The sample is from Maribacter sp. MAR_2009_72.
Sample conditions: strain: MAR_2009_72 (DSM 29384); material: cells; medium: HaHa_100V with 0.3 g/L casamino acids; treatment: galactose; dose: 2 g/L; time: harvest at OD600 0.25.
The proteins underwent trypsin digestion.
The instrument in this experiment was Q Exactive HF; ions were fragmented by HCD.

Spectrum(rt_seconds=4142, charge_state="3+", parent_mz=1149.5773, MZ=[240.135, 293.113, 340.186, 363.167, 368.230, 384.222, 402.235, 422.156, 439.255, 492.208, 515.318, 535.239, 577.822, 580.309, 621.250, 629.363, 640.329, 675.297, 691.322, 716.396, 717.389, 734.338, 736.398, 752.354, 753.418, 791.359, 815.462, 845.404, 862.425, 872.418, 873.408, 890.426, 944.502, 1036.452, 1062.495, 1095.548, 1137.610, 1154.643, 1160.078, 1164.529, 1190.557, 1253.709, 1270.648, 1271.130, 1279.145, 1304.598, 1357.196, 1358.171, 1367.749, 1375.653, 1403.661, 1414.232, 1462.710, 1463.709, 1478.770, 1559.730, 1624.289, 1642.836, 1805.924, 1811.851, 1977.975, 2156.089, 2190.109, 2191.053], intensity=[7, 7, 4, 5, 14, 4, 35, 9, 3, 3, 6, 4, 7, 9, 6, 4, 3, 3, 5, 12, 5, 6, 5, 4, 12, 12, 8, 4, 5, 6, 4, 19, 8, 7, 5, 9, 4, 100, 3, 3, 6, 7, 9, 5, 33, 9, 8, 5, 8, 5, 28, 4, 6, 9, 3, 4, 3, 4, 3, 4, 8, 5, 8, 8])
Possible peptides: {"AQYEELGVPAAKPN[+0.9840]GDYFQNVPLEVSNLPTGK": "90%"}
Modifications: deamidation on N14
Elemental formula: C155H236N38O51
Calculated mass: 3445.7042 Da
Error: +1.7 ppm
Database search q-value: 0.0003
Precursor neutral mass: 3445.710 Da
Stretches of unproven order: A1-Q2, P9-K12, P13-N14, G15-D16, Y17-Q19, P22-L23, P29-K32
Explained peaks: internal PAA at 240.135 | internal YE at 293.113 | internal PLE at 340.186 | b3 at 363.167 | internal PAAK at 368.230 | y4-H2O at 384.222 | y4 at 402.235 | internal YEE at 422.156 | internal VPLE at 439.255 | b4 at 492.208 | y5 at 515.318 | internal YEEL at 535.239 | y11^2 at 577.822 | internal PAAKPN[+0.9840] at 580.309 | b5 at 621.250 | y6 at 629.363 | internal PLEVSN at 640.329 | y7 at 716.396 | b6 at 734.338 | b7 at 791.359 | y8 at 815.462 | a8 at 862.425 | b8-H2O at 872.418 | b8-NH3 at 873.408 | b8 at 890.426 | y9 at 944.502 | y20^2 at 1095.548 | y11-NH3 at 1137.610 | y11 at 1154.643 | y12 at 1253.709 | y24-NH3^2 at 1270.648 | y24^2 at 1279.145 | y26^2 at 1357.196 | y13 at 1367.749 | y14-NH3 at 1478.770 | y30^2 at 1624.289 | y16 at 1805.924 | y18 at 1977.975